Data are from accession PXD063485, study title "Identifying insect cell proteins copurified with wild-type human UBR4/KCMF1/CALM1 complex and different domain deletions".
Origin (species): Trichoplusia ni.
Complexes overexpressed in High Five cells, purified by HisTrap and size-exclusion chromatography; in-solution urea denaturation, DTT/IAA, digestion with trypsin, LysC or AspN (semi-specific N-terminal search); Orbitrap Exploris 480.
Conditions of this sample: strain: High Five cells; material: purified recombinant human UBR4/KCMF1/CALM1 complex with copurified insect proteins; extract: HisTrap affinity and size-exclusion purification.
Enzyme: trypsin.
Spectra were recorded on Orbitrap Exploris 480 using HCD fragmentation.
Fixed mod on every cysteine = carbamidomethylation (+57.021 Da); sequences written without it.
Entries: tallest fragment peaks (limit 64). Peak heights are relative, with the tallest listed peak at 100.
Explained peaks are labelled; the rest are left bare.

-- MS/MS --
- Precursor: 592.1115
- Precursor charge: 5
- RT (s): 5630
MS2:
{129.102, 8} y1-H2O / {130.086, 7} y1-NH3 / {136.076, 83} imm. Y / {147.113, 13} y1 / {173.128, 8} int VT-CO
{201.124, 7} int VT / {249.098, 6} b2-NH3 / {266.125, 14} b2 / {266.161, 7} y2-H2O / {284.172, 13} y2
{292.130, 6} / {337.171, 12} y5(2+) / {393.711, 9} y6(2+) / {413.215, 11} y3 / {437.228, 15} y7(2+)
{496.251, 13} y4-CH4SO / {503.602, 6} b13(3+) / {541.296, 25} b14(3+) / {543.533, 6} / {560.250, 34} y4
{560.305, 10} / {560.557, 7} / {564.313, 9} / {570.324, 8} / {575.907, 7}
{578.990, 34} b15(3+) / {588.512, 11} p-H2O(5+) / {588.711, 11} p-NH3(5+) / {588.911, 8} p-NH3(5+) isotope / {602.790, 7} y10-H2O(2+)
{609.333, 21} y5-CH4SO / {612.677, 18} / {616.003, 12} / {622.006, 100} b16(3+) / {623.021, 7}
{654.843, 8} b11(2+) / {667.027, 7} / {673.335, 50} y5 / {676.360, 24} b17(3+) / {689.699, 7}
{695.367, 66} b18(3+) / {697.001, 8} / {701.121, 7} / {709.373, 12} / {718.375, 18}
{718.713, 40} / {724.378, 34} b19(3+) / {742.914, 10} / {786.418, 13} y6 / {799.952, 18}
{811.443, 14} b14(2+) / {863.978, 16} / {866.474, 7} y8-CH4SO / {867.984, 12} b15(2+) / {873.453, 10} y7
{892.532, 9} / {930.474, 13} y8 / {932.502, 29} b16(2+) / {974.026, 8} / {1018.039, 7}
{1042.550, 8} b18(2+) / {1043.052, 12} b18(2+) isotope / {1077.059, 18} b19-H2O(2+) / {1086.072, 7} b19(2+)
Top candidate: HQTNVTSRLRDSLILEYGSLLM(+15.99)EHK - very strong, 99%
Chemical formula: C127H210N38O41S
Monoisotopic mass: 2955.5236 Da
Precursor error: -0.9 ppm
Intensity explained: 76%
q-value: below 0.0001
Source protein: Nuclear pore complex protein Nup85 (LOC113492237, A0A7E5VAW0)
Precursor neutral mass: 2955.521 Da
Stretches of unproven order: H1-Q2, T3-D11, S12-L13